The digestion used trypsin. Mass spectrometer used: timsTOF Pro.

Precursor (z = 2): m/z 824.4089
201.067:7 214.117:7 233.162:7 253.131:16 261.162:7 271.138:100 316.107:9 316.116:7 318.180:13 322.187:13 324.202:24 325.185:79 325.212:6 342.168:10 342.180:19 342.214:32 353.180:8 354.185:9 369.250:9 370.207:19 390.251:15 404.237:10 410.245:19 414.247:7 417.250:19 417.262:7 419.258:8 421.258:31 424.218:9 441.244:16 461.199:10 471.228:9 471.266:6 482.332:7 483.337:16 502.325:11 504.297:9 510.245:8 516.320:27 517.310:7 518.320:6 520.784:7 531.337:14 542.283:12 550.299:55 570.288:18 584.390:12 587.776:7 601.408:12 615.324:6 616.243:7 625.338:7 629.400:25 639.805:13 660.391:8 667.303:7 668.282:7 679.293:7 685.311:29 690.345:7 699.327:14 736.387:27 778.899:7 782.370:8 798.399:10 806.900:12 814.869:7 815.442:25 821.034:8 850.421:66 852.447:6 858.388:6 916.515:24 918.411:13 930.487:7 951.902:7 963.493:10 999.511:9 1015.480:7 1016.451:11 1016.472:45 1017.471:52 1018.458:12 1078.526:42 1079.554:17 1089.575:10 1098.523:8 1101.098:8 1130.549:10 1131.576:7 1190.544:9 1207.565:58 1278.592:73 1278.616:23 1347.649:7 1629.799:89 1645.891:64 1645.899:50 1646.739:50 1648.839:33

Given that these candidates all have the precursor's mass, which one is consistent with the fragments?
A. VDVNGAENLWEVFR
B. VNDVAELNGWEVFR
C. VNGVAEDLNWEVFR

It's C: VNGVAEDLNWEVFR. A count of matched b and y ions gives 7 for A, 6 for B and 18 for C.

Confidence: 99%
Interpreted peaks: 214.117 = b2, 253.131 = b3-H2O, 271.138 = b3, 322.187 = y2, 342.214 = a4, 353.180 = b4-NH3, 370.207 = b4, 404.237 = y3-NH3, 421.258 = y3, 424.218 = b5-NH3, 441.244 = b5, 550.299 = y4, 570.288 = b6, 639.805 = y10^2+, 667.303 = b7-H2O, 668.282 = b7-NH3, 685.311 = b7, 736.387 = y5, 798.399 = b8, 850.421 = y6, 963.493 = y7, 1078.526 = y8, 1098.523 = b10, 1190.544 = y9-NH3, 1207.565 = y9, 1278.616 = y10